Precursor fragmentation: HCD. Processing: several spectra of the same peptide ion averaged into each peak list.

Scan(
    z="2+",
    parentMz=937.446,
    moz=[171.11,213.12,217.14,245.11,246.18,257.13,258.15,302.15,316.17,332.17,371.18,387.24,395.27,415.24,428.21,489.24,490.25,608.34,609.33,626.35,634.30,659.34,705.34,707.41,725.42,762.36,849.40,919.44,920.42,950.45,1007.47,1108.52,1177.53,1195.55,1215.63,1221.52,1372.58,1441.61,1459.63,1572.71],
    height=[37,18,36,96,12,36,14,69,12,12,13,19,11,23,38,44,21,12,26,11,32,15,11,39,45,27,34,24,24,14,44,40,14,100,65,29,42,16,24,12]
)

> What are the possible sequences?
1) VAMLS[Methyl]YSTGTSGAGSDVEK, 99%

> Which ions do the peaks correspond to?
* 171.11 = b2
* 258.15 = y2-H2O
* 302.15 = b3
* 316.17 = internal AML
* 387.24 = a4
* 415.24 = b4
* 634.30 = y6
* 705.34 = y7
* 762.36 = y8
* 849.40 = y9
* 950.45 = y10
* 1007.47 = y11
* 1108.52 = y12
* 1177.53 = y13-H2O
* 1195.55 = y13

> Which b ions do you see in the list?
b2, b3 and b4.

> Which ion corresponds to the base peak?
For m/z 1195.55, the assignment is y13: the last 13 residues (STGTSGAGSDVEK), charge 1+.

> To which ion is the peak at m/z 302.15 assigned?
Identity of m/z 302.15: b3 - the first 3 residues (VAM), charge 1+.